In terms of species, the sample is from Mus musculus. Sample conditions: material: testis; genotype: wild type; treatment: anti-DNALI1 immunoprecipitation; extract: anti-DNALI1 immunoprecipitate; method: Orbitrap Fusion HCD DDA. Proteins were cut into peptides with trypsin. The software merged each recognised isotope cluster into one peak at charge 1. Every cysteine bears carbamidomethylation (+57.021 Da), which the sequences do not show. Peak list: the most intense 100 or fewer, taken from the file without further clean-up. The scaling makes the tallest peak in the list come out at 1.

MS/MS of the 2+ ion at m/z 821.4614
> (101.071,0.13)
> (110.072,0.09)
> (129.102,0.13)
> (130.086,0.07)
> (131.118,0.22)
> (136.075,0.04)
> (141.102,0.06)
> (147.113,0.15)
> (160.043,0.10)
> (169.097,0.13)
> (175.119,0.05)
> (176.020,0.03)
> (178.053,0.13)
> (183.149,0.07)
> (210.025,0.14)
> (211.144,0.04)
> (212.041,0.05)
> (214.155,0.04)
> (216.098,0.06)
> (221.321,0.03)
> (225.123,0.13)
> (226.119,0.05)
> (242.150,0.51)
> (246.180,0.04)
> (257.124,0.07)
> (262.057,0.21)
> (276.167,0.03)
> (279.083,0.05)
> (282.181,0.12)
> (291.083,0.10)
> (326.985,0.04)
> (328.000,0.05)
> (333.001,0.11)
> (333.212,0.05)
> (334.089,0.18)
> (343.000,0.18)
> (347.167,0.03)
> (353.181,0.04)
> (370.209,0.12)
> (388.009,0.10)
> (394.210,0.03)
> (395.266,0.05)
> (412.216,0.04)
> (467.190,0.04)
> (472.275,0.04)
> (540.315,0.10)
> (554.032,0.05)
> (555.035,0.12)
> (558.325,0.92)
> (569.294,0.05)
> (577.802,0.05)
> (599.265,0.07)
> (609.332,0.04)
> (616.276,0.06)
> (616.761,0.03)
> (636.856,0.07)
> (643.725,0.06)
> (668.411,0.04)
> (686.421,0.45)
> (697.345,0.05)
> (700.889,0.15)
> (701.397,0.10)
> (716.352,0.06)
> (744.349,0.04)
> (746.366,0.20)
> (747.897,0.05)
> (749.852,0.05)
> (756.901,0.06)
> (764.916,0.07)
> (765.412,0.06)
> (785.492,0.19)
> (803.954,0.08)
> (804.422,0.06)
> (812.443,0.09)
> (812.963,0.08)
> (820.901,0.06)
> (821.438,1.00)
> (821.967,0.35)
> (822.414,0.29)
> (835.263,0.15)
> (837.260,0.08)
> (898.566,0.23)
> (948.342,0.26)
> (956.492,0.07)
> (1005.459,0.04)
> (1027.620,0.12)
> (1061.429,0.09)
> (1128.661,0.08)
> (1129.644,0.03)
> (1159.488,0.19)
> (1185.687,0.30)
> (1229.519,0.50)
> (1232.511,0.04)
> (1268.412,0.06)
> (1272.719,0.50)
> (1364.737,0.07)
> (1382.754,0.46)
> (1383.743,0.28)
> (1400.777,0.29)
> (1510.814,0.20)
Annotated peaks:
147.113 y1 +K
246.180 y2 +V
333.212 y3 +S
558.325 y6 +PGA
686.421 y7 +K
785.492 y8 +V
898.566 y9 +L
1027.620 y10 +E
1128.661 y11 +T
1185.687 y12 +G
1272.719 y13 +S
636.856 y13++
1400.777 y14 +Q
700.889 y14++
764.916 y15++ +Q
242.150 b2 +LQ
370.209 b3 +Q
744.349 b7
956.492 b9 +LV
129.102 y1-H2O
130.086 y1-NH3
540.315 y6-H2O
668.411 y7-H2O
1382.754 y14-H2O
1510.814 y15-H2O
225.123 b2-NH3
353.181 b3-NH3
214.155 a2
716.352 a7
812.443 parent-H2O++
812.963 parent-NH3++
216.098 internal-QS
226.119 internal-PGA
257.124 internal-QQ
412.216 internal-PGASV
101.071 imm(Q)
765.412 y15++ M+1
Candidates:
  LQQSGTELVKPGASVK (prob. 0.99)
PTMs: none
Formula: C71H124N20O24
Error: -0.9 ppm
Explained intensity: 46%
Source protein: Anti-DNA heavy chain (J558, Q8VIJ1)
Position in protein: 4-19
Protein's organism: Mus musculus
Neutral mass: 1640.908 Da